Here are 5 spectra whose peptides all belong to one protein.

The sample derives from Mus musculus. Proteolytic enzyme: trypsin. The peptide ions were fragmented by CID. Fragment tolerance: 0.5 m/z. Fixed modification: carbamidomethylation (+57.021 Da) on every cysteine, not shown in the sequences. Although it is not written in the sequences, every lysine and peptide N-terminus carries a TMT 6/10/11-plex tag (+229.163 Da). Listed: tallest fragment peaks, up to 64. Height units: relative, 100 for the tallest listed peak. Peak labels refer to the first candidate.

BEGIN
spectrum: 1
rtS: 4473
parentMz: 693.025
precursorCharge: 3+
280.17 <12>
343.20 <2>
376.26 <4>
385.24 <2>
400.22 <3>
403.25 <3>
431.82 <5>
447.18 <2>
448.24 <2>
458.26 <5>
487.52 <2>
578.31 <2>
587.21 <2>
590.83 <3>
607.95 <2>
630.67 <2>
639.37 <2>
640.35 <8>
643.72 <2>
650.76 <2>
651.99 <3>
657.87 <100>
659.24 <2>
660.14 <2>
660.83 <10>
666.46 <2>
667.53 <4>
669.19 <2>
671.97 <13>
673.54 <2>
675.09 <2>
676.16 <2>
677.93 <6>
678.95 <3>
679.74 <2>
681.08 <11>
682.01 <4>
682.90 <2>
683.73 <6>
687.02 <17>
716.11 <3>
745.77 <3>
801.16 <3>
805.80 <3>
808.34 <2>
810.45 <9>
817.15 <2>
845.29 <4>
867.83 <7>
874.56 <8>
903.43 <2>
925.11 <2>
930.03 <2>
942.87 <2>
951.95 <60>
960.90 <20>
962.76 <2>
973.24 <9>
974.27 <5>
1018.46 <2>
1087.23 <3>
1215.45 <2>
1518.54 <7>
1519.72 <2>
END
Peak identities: [(403.25, "y3"), (280.17, "y4++"), (431.82, "y7++"), (681.08, "y12++"), (745.77, "y13++"), (810.45, "y14++"), (867.83, "y15++"), (343.20, "b1"), (458.26, "b2"), (587.21, "b3"), (716.11, "b4"), (973.24, "b7"), (1215.45, "b9"), (1518.54, "b12"), (951.95, "b15++"), (385.24, "y3-H2O"), (845.29, "y7-NH3"), (687.02, "parent-H2O+++"), (974.27, "b7 M+1"), (1519.72, "b12 M+1")]
Rank 1: IDEETGVIETSDRLDR (secure)

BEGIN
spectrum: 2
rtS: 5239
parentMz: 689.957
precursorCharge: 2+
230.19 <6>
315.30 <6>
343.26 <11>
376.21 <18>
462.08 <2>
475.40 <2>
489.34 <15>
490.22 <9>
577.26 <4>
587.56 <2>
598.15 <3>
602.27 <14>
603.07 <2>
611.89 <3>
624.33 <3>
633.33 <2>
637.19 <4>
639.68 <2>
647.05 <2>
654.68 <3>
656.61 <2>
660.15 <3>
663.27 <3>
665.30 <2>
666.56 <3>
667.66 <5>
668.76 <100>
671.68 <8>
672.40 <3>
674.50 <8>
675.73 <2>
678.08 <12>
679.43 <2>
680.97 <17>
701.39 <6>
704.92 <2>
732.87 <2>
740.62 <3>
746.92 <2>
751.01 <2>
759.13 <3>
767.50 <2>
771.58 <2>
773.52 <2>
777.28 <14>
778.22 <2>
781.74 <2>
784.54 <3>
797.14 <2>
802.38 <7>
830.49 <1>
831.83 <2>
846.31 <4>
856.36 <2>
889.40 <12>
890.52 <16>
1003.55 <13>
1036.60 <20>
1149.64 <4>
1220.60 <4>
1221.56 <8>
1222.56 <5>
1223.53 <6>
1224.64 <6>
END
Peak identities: [(376.21, "y1"), (489.34, "y2"), (602.27, "y3"), (701.39, "y4"), (802.38, "y5"), (889.40, "y6"), (1036.60, "y7"), (343.26, "b1"), (577.26, "b3"), (678.08, "b4"), (777.28, "b5"), (890.52, "b6"), (1003.55, "b7"), (784.54, "y5-H2O"), (660.15, "b4-H2O"), (315.30, "a1"), (680.97, "parent-H2O++"), (603.07, "y3 M+1"), (778.22, "b5 M+1")]
Rank 1: LFSTVLLK (secure)

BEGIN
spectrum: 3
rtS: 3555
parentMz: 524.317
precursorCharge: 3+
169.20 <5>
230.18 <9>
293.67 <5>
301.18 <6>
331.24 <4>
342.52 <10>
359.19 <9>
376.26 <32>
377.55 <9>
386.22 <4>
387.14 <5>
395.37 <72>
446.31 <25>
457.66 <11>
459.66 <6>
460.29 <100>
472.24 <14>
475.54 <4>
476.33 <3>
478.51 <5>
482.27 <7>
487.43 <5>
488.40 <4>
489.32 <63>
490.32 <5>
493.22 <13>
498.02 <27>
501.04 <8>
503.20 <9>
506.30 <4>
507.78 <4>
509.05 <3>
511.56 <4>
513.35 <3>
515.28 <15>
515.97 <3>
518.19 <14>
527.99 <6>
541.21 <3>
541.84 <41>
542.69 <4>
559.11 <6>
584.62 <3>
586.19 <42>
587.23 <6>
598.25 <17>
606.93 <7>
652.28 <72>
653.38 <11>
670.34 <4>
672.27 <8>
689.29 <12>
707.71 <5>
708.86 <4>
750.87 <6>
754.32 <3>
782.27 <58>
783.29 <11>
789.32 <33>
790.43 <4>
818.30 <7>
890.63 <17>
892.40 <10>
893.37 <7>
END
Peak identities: [(376.26, "y1"), (489.32, "y2"), (652.28, "y3"), (789.32, "y4"), (395.37, "y4++"), (493.22, "y6++"), (606.93, "y8++"), (586.19, "b3"), (342.52, "b4++"), (782.27, "b5"), (460.29, "b6++"), (541.84, "b7++"), (598.25, "b8++"), (472.24, "y2-NH3"), (359.19, "b1 or y1-NH3"), (518.19, "parent-H2O+++"), (490.32, "y2 M+1"), (587.23, "b3 M+1"), (653.38, "y3 M+1"), (783.29, "b5 M+1"), (790.43, "y4 M+1")]
Rank 1: EVQPVHYLK (secure)

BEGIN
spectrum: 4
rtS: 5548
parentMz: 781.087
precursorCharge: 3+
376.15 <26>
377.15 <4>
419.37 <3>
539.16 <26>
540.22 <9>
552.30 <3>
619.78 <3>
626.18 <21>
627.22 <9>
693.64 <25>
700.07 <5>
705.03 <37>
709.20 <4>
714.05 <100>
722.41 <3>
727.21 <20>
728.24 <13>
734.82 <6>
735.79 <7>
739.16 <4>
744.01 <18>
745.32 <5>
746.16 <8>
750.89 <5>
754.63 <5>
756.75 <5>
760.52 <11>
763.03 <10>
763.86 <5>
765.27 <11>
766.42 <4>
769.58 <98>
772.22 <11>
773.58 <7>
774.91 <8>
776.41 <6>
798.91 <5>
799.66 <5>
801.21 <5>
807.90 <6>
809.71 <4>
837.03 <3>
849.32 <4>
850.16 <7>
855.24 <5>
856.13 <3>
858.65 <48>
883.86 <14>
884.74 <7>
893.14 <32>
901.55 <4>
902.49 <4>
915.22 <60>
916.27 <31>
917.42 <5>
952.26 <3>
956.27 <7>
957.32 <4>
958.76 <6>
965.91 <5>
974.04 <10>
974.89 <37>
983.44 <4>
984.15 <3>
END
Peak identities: [(376.15, "y1"), (539.16, "y2"), (626.18, "y3"), (727.21, "y4"), (855.24, "y5"), (956.27, "y6"), (714.05, "y10++"), (801.21, "b6"), (915.22, "b7"), (693.64, "b11++"), (744.01, "b12++"), (858.65, "b14++"), (709.20, "y4-H2O"), (377.15, "y1 M+1"), (540.22, "y2 M+1"), (627.22, "y3 M+1"), (916.27, "b7 M+1"), (957.32, "y6 M+1")]
Rank 1: VLGTNSNPPEFTQTSYK (secure)

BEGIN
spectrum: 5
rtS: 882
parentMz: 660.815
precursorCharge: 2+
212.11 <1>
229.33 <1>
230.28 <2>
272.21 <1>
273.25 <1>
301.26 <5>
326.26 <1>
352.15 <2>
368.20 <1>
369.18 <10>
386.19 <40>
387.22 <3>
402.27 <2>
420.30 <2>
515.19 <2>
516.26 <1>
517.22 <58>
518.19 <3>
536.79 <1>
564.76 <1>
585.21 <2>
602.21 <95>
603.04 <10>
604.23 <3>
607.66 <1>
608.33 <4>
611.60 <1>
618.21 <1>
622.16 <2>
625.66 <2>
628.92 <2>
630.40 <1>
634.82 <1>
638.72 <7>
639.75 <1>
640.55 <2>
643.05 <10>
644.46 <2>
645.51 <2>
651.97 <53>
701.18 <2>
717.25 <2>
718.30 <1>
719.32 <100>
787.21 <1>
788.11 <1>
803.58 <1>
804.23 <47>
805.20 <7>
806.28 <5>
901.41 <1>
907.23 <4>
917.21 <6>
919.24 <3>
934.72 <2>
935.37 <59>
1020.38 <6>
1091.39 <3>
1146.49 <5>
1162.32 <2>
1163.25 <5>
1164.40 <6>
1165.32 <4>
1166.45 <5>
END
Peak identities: [(386.19, "y3"), (602.21, "y5"), (804.23, "y7"), (919.24, "y8"), (1020.38, "y9"), (301.26, "b1"), (402.27, "b2"), (517.22, "b3"), (604.23, "b4"), (719.32, "b5"), (806.28, "b6"), (935.37, "b7"), (1146.49, "b9"), (369.18, "y3-NH3"), (585.21, "y5-NH3"), (651.97, "parent-H2O++"), (387.22, "y3 M+1"), (518.19, "b3 M+1"), (603.04, "y5 M+1"), (805.20, "y7 M+1")]
Rank 1: ATDSDSEPNR (secure)

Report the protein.
FAT atypical cadherin 1 (Fat1, A0A1L1SQU7).